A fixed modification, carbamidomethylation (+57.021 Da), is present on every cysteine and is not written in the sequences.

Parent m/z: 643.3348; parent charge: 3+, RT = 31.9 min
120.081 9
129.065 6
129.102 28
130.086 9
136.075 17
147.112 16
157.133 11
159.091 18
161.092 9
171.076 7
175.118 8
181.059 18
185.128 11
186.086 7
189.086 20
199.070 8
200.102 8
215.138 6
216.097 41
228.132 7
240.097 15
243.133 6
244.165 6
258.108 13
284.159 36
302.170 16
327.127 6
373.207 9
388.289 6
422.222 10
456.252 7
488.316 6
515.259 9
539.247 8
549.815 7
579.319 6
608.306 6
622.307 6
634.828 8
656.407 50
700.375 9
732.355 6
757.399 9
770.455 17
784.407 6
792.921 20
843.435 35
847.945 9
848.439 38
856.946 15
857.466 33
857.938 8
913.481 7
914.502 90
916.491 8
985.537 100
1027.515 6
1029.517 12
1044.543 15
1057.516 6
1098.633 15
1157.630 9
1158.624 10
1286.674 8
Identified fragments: 120.081 (imm. F), 129.102 (y1-H2O), 130.086 (y1-NH3), 147.112 (y1), 199.070 (b2-NH3), 216.097 (b2), 327.127 (b3-NH3), 388.289 (y3), 579.319 (y9(2+)), 634.828 (y10-H2O(2+)), 700.375 (y11(2+)), 757.399 (y12(2+)), 784.407 (y13-NH3(2+)), 792.921 (y13(2+)), 847.945 (y14-H2O(2+)), 848.439 (y14-NH3(2+)), 856.946 (y14(2+)), 916.491 (y7), 1027.515 (y8-NH3), 1044.543 (y8), 1157.630 (y9), 1158.624 (y9 13C), 1286.674 (y10)
Peptide candidates:
1. SQQANLEIQEFHDKIK 99%
PTMs: none
Chemical formula: C84H134N24O28
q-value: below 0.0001
Protein's organism: Caenorhabditis elegans
Precursor neutral mass: 1926.983 Da
Order taken from the database: S1-Q2, E10-D13, K14-I15

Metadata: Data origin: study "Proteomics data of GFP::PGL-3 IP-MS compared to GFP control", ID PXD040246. The origin of the sample is Caenorhabditis elegans. Experimental condition: material: embryos; treatment: heat stress (26 °C); extract: GFP-Trap immunoprecipitation. Cleaved with trypsin. Spectra were acquired by HCD fragmentation; the instrument was Orbitrap Exploris 480.